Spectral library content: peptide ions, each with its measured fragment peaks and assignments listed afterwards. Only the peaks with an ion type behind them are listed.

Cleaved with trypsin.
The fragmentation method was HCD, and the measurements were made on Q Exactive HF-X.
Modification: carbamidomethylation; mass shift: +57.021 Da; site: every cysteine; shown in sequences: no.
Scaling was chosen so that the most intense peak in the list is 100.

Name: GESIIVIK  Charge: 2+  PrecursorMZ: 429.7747
102.0568	22	imm. E
129.1043	39	y1-H2O+
130.0883	23	y1-NH3+
147.1151	51	y1+
159.0788	100	a2+
187.0741	61	b2+
260.2007	38	y2+
274.1078	11	b3+
359.2701	33	y3+
472.3561	43	y4+
585.4423	14	y5+
672.4761	72	y6+
Reliability: 0.99

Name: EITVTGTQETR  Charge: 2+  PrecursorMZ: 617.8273
101.0729	27	imm. Q
102.0569	5	a1+
173.1311	23	internal TV-CO
175.1219	9	y1+
201.1264	13	internal TV
215.1423	64	a2+
225.1265	9	b2-H2O+
243.1376	21	b2+
276.1713	8	y2+
302.1752	5	internal TVT
326.1757	37	b3-H2O+
344.1864	12	b3+
387.6966	4	y7-H2O++
396.7027	4	y7++
405.2157	4	y3+
425.2451	10	b4-H2O+
487.7573	4	y9-H2O++
533.2777	4	y4+
634.3234	8	y5+
691.3468	46	y6+
774.3823	6	y7-H2O+
792.3956	100	y7+
891.4654	24	y8+
974.4944	4	y9-H2O+
992.5110	59	y9+
Reliability: 0.99

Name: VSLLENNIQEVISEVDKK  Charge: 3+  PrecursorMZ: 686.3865
101.0727	15	imm. Q
129.1043	46	y1-H2O+
130.0884	14	y1-NH3+
147.1149	35	y1+
159.1152	59	a2+
169.1000	15	b2-H2O+
187.1106	72	b2+
275.2118	57	y2+
282.1852	100	b3-H2O+
300.1960	27	b3+
314.2138	15	internal SLL
358.1387	18	internal ENN
390.2408	22	y3+
471.2255	22	internal LENN
489.3134	24	y4+
705.3881	77	y6+
758.4144	43	y13++
813.9316	26	y14-H2O++
814.4333	30	y14-H2O++ isotope
818.4726	58	y7+
822.9377	69	y14++
879.4824	71	y15++
917.5420	37	y8+
936.0253	33	y16++
979.5414	33	y17++
1046.5887	53	y9+
1157.6276	21	y10-NH3+
1174.6484	63	y10+
Reliability: 0.99

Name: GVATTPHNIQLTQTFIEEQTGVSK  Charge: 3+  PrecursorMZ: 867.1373
101.0730	17	imm. Q
120.0827	52	imm. F
129.1044	63	a2+
147.1151	36	y1+
157.0995	31	b2+
200.1423	41	a3+
212.1063	18	internal TQ-H2O
228.1377	43	b3+
230.1171	29	internal TQ
234.1486	59	y2+
390.2414	27	y4+
412.2255	20	b5-H2O+
430.2172	20	y8-H2O++
491.2899	29	y5+
510.2767	13	b10++
619.3505	17	y6+
722.8895	24	b14-H2O++
731.8958	19	b14++
748.3970	45	y7+
859.4311	16	y8-H2O+
877.4396	100	y8+
891.4764	21	b9+
990.5250	88	y9+
1019.5426	36	b10+
1132.6248	32	b11+
1137.5936	46	y10+
1233.6877	15	b12+
1238.6432	43	y11+
Reliability: 0.90

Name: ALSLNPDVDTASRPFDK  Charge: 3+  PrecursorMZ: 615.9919
120.0828	9	imm. F
129.1045	11	y1-H2O+
130.0884	6	y1-NH3+
147.1149	15	y1+
157.1359	95	a2+
173.1310	26	internal LS-CO
185.1313	48	b2+
201.1263	20	internal LS
212.1061	6	internal NP
213.0904	15	internal PD
228.1374	6	internal LN
254.1535	16	b3-H2O+
272.1642	19	b3+
312.1606	7	internal PDV
315.1708	10	internal SLN
367.2397	7	b4-H2O+
427.1900	11	internal PDVD
506.2688	9	y4+
568.3001	10	y10++
625.8138	8	y11++
665.3354	8	y12-H2O++
674.3403	100	y12++
722.8525	8	y13-NH3++
731.3630	37	y13++
749.4048	8	y6+
787.9095	7	y14++
820.4393	8	y7+
831.4220	30	y15++
921.4889	12	y8+
1036.5194	22	y9+
1135.5923	8	y10+
1250.6184	5	y11+
1347.6746	14	y12+
Reliability: 0.99